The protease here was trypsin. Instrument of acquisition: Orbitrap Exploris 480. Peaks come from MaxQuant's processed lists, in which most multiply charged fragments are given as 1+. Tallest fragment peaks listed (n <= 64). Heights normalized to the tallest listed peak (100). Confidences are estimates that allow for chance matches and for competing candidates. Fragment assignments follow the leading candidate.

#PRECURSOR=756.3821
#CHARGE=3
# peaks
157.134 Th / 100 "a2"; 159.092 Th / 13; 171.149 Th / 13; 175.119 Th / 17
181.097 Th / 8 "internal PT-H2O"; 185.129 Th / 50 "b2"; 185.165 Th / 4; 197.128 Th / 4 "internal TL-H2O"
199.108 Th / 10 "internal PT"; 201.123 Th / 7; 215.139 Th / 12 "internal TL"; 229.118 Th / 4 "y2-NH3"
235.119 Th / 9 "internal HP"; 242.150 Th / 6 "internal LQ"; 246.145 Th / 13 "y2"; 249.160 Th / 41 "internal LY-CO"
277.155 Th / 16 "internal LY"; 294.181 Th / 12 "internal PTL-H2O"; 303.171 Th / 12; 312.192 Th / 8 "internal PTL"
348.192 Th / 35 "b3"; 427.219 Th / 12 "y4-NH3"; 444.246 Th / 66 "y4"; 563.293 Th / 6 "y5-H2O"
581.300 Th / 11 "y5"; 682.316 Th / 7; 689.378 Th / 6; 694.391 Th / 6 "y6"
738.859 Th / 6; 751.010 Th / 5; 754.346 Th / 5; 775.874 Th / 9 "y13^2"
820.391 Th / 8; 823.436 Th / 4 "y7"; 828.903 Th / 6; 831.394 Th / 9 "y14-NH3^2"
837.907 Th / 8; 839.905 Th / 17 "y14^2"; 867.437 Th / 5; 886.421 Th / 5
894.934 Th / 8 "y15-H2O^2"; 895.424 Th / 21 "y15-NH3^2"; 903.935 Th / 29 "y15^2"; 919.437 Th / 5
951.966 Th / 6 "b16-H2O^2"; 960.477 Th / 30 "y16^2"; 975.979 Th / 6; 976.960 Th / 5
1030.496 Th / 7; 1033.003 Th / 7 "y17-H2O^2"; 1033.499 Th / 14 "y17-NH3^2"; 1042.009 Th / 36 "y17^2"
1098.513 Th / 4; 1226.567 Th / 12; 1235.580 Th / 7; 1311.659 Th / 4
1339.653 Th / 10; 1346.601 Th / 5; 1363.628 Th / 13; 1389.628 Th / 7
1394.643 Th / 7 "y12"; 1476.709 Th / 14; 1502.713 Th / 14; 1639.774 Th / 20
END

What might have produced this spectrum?
ALYLQQRPEDETELHPTLN - 99%

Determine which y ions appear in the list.
y2, y4, y5, y6, y7, y12, y13, y14, y15, y16 and y17.

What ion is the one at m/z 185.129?
That's b2 at m/z 185.129, in other words the first 2 residues (AL), charge 1+.

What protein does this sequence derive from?
Serine-protein kinase ATM (ATM, Q13315), residues 2967 to 2985.